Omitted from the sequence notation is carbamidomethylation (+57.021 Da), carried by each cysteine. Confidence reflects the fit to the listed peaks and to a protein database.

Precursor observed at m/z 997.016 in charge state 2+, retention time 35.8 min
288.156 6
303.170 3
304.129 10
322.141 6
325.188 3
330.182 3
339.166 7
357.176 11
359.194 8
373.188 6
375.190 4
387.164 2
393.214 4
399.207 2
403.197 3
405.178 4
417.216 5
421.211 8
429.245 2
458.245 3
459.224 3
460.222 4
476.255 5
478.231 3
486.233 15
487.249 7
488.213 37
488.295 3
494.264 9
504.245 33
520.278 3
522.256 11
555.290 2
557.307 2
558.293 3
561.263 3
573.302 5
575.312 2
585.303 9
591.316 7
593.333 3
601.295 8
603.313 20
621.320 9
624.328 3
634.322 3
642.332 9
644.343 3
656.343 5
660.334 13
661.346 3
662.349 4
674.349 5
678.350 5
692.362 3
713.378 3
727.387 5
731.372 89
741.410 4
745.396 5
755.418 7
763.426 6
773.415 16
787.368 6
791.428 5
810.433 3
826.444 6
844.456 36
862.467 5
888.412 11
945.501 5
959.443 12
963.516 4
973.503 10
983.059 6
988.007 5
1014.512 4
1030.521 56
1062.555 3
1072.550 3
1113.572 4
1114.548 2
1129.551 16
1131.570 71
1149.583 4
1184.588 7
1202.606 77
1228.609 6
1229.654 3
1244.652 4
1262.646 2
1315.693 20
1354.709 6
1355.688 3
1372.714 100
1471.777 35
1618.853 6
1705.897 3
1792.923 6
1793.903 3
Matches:
1. TVSSFVGLATGELPFQDPK: secure, 99%
Elemental formula: C91H141N21O29
Calculated mass: 1992.0204 Da
Explained intensity: 75%
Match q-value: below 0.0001
Explained peaks: 1372.714 = y13 | 731.372 = y6 | 1202.606 = y11 | 1131.570 = y10 | 1030.521 = y9 | 488.213 = PFQD internal | 844.456 = y7 | 1471.777 = y14 | 504.245 = b5-H2O | 1315.693 = y12 | 603.313 = b6-H2O | 773.415 = b8-H2O | 660.334 = b7-H2O | 357.176 = b4-H2O | 522.256 = b5 | 304.129 = SSF-H2O internal | 973.503 = y8 | 494.264 = a5 | 621.320 = b6 | 421.211 = VSSF internal | 359.194 = y3 | 487.249 = y4 | 1184.588 = y11-H2O | 1354.709 = y13-H2O | 826.444 = y7-H2O | 1618.853 = y15 | 322.141 = SSF internal | 373.188 = PFQ internal | 1792.923 = y17 | 288.156 = b3 | 791.428 = b8 | 988.007 = parent-H2O++ | 945.501 = b10-H2O | 727.387 = y14-H2O++ | 678.350 = b7 | 862.467 = b9 | 1149.583 = b12 | 1244.652 = b13-H2O | 963.516 = b10 | 1113.572 = y10-H2O | 375.190 = b4 | 1355.688 = y13-NH3 | 634.322 = y5 | 1705.897 = y16 | 593.333 = a6 | 1114.548 = y10-NH3

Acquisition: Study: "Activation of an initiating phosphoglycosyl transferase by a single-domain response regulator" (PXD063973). Sample species: Myxococcus xanthus DK 1622. The protein sample was treated with trypsin for digestion. Acquisition details: instrument Orbitrap Exploris 480, fragmentation HCD.